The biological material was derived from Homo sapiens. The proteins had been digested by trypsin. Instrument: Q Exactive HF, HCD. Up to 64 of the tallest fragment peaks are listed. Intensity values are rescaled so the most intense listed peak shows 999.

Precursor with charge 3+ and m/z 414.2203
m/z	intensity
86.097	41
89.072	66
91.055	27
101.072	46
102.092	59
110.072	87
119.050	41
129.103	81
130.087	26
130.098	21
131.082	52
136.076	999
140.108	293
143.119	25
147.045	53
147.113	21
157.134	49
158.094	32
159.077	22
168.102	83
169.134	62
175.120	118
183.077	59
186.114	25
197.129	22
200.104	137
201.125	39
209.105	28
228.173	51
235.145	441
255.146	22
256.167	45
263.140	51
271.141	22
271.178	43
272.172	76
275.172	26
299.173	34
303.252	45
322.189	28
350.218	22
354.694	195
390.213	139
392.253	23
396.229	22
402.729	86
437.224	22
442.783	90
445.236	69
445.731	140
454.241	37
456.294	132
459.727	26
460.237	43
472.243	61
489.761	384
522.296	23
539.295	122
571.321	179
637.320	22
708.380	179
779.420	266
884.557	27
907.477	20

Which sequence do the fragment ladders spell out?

Precursor neutral mass is 1239.639 Da (m/z 414.2203, charge state 3+).

y ions: C-terminus first, starting mass water plus a proton (19.018):
y1 175.120: +156.102 = R
y2 272.172: +97.052 = P
y ion 456.294: +184.122 = possibly A + L/I (order not shown)
y ion 571.321: +115.027 = D
y ion 708.380: +137.059 = H
y ion 779.420: +71.040 = A
y ion 907.477: +128.057 = Q
Delta (MH+ - last y): 333.17 = a gap that this step does not resolve

Sequence with mass gaps: (333.17 Da)QAHD(184.122 Da)PR.

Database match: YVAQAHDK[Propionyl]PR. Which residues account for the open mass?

333.17 = YVA (calculated 333.169)
184.122 = K[Propionyl] (calculated 184.121)
Total: 1239.636 Da calculated, 1239.639 Da from the precursor.

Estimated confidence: 0.90
Explained peaks: Q immonium = 101.07, H immonium = 110.07, Y immonium = 136.08, y1-NH3 = 158.09, y1 = 175.12, internal AQ = 200.10, internal AH = 209.11, a2 = 235.15, y2-NH3 = 255.15, b2 = 263.14, internal AQA = 271.14, y2 = 272.17, internal VAQ = 299.17, y5^2 = 354.69, y6^2 = 390.21, y7-H2O^2 = 445.24, y7-NH3^2 = 445.73, y7^2 = 454.24, y3 = 456.29, y8^2 = 489.76, y9^2 = 539.30, y4 = 571.32, y5 = 708.38, y6 = 779.42, y7 = 907.48